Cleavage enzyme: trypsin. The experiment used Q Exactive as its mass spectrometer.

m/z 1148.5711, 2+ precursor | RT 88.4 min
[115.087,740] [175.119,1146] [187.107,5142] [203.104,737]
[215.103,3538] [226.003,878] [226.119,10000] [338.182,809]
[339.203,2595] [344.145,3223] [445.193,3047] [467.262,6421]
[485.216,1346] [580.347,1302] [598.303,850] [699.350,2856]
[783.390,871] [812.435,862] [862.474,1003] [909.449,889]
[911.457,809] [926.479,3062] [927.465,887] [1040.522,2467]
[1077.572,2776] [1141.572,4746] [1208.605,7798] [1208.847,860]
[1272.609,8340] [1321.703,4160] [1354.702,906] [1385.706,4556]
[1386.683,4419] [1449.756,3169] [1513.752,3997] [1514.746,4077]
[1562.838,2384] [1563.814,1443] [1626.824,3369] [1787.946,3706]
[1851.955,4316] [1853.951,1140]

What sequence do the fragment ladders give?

The neutral mass of the precursor (m/z 1148.5711, 2+) is 2295.128 Da.

y series, C-terminal residue first, counted from water plus a proton (19.018):
y1 175.119: +156.101 = R
y2 338.182: +163.063 = Y
y3 485.216: +147.034 = M(+15.99)
y4 598.303: +113.087 = L/I
y5 699.350: +101.047 = T
y6 812.435: +113.085 = L/I
y7 926.479: +114.044 = N
y8 1040.522: +114.043 = N
y9 1141.572: +101.050 = T
y10 1272.609: +131.037 = M
y11 1385.706: +113.097 = L/I
y12 1513.752: +128.046 = Q
y13 1626.824: +113.072 = L/I
y15 1851.955: +225.131 = possibly K + P, or P + Q
From the final y ion to the whole peptide (MH+): 444.18 = a gap, not read here

In the b series, reading runs from the N-terminus and begins at a proton (1.007):
b2 215.103: +214.096 = possibly D + V
b3 344.145: +129.042 = E
b4 445.193: +101.048 = T
b ion 783.390: +338.197 = a gap, not read here
b ion 911.457: +128.067 = Q

Reading, N- to C-terminus: [214.096 Da]ET[225.131 Da]LQLMTNNLTLM[+15.9949]YR (unresolved stretches are given as masses). Mass does not tell L from I, so L stands for either.

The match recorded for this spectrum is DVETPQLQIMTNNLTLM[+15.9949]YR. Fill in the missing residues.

DV weighs 214.095, for the gap of 214.096.
PQ weighs 225.111, for the gap of 225.131.
Whole peptide: calculated 2295.124 Da, measured 2295.128.

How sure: firm, 98%
Marked peaks: y1 at 175.119; a2 at 187.107; b2 at 215.103; int. PQ at 226.119; y2 at 338.182; int. PQL at 339.203; b3 at 344.145; b4 at 445.193; int. PQLQ at 467.262; y3 at 485.216; int. PQLQI at 580.347; y4 at 598.303; y5 at 699.350; b7 at 783.390; y6 at 812.435; y7-CH4SO at 862.474; y7-NH3 at 909.449; b8 at 911.457; y7 at 926.479; y8 at 1040.522; y9-CH4SO at 1077.572; y9 at 1141.572; y10-CH4SO at 1208.605; y10 at 1272.609; y11-CH4SO at 1321.703; y11 at 1385.706; y12-CH4SO at 1449.756; y12 at 1513.752; y12+i at 1514.746; y13-CH4SO at 1562.838; y13 at 1626.824; y15-CH4SO at 1787.946; y15 at 1851.955